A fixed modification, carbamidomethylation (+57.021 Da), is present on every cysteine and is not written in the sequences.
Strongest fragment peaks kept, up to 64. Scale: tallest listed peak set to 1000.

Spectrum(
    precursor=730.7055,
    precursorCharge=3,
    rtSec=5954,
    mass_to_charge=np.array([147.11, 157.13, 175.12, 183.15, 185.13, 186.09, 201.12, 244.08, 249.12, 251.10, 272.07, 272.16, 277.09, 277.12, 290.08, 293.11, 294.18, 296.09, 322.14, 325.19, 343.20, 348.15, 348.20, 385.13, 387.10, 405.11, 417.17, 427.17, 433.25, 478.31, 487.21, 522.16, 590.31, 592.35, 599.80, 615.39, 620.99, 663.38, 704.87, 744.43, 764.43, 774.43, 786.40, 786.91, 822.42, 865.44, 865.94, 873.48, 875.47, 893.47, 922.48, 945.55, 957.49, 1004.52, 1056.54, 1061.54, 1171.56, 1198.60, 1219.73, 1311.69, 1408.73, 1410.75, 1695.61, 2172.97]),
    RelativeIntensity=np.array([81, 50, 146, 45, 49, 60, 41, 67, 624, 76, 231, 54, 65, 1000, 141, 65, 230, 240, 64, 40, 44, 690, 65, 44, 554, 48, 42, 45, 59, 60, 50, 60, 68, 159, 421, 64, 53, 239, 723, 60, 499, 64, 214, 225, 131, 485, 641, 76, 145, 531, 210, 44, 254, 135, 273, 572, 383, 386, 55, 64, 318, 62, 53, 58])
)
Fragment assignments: 157.13 int AI-CO, 175.12 y1, 185.13 int AI, 201.12 int IS, 249.12 a2, 272.16 int AIS, 277.12 b2, 322.14 int SAY, 343.20 int AISA, 348.15 b3, 599.80 y11++, 615.39 y6, 704.87 y13++, 744.43 y7, 786.40 y14++, 786.91 y14++ 13C, 865.44 y16++, 865.94 y16++ 13C, 873.48 y8, 957.49 y18++, 1004.52 y9, 1061.54 y10, 1198.60 y11, 1311.69 y12, 1408.73 y13
Match: FEAISAYPIHGMEEAAGIKR (confidence 0.99)
Molecular formula: C98H152N26O29S
Precursor mass error: +0.3 ppm
Bonds covered: 13 of 19
Protein's organism: Bdellovibrio bacteriovorus
Precursor neutral mass: 2189.095 Da
Stretches of unproven order: F1-E2, S5-A6, A15-K19

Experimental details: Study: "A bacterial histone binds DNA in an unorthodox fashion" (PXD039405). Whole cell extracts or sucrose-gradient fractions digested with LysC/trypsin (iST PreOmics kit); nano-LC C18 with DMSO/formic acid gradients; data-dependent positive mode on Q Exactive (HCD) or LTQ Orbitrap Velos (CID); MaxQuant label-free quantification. Conditions of this sample: organism: Bdellovibrio bacteriovorus; material: cells; extract: whole cell extract; method: Q Exactive, HCD, 120 min gradient. The peptides come from proteins digested with trypsin. The method of fragmentation was HCD.